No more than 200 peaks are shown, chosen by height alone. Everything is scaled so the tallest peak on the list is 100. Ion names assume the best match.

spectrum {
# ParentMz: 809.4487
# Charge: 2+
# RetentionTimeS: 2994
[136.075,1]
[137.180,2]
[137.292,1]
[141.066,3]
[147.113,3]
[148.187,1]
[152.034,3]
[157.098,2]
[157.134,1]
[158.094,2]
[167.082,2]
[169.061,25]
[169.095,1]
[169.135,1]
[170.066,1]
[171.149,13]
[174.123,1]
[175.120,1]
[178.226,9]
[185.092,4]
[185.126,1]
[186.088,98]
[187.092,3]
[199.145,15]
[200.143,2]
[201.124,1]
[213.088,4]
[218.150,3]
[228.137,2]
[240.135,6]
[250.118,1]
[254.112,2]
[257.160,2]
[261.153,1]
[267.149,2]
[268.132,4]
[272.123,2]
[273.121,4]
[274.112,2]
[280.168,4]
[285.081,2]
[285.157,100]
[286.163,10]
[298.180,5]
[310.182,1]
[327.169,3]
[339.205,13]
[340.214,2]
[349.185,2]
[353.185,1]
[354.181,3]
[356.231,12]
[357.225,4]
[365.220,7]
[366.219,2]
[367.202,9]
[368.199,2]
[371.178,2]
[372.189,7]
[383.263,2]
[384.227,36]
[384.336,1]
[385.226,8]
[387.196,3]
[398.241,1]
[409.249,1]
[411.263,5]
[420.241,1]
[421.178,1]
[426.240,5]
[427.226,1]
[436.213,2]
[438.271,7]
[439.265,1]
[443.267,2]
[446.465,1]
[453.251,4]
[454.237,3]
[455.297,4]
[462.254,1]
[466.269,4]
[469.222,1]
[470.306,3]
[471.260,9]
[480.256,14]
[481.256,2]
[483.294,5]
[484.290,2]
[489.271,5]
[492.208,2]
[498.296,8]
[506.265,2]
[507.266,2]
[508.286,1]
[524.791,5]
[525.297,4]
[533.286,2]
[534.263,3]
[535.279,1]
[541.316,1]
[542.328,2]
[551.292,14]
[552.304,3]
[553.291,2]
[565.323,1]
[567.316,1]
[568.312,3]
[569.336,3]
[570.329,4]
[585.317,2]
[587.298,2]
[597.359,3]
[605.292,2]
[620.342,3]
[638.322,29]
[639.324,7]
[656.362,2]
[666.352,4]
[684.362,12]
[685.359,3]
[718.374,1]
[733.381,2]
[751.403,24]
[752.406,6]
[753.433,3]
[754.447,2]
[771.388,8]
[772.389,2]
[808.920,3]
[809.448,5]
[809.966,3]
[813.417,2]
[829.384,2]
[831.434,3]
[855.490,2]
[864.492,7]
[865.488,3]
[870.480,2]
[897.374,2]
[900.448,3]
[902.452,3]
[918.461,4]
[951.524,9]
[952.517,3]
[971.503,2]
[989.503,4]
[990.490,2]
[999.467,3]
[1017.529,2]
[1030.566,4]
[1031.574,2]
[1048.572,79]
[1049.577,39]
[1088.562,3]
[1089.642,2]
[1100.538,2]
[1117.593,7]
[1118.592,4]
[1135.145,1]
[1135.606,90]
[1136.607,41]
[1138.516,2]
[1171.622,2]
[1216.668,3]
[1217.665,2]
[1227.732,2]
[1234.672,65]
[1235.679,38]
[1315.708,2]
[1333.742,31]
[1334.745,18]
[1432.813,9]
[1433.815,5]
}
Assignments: 147.113 [y1]; 157.098 [int. SP-CO]; 158.094 [a2]; 167.082 [int. SP-H2O]; 169.061 [b2-NH3]; 170.066 [b2-NH3 M+1]; 171.149 [int. VV-CO]; 185.092 [int. SP]; 186.088 [b2]; 187.092 [b2 M+1]; 199.145 [int. VV]; 201.124 [y2-NH3]; 218.150 [y2]; 228.137 [int. QV]; 257.160 [a3]; 267.149 [b3-H2O]; 268.132 [b3-NH3]; 280.168 [int. PSI-H2O]; 285.157 [b3]; 286.163 [b3 M+1]; 298.180 [int. PSI]; 356.231 [a4]; 365.220 [y3]; 366.219 [b4-H2O]; 367.202 [b4-NH3]; 384.227 [b4]; 411.263 [int. PSIL]; 455.297 [a5]; 466.269 [b5-NH3]; 480.256 [y4]; 481.256 [y4 M+1]; 483.294 [b5]; 498.296 [int. PSILS]; 524.791 [y10^2]; 525.297 [y10^2 M+1]; 534.263 [y5-NH3]; 551.292 [y5]; 568.312 [y11^2]; 569.336 [int. PSILSA]; 570.329 [b6]; 638.322 [y6]; 639.324 [y6 M+1]; 733.381 [y7-H2O]; 751.403 [y7]; 752.406 [y7 M+1]; 809.448 [precursor^2]; 864.492 [y8]; 865.488 [y8 M+1]; 951.524 [y9]; 1030.566 [y10-H2O]; 1031.574 [y10-H2O M+1]; 1048.572 [y10]; 1049.577 [y10 M+1]; 1117.593 [y11-H2O]; 1118.592 [y11-H2O M+1]; 1135.606 [y11]; 1136.607 [y11 M+1]; 1216.668 [y12-H2O]; 1217.665 [y12-H2O M+1]; 1234.672 [y12]; 1235.679 [y12 M+1]; 1333.742 [y13]; 1334.745 [y13 M+1]; 1432.813 [y14]; 1433.815 [y14 M+1]
Top hit: GQVVVSPSILSADFAK
Assignment confidence: 99%
Modifications: none
Theoretical neutral mass: 1616.8774 Da
Precursor error: +3.4 ppm
Explained intensity: 77%
Bond coverage: 14 of 15
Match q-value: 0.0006
Neutral mass: 1616.883 Da

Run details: In terms of species, the sample is from Pyropia haitanensis. The sample: material: thalli; treatment: hydrated (control). The proteins were cleaved with trypsin. Peptides were fragmented with HCD and the spectra were recorded on Orbitrap Fusion Lumos.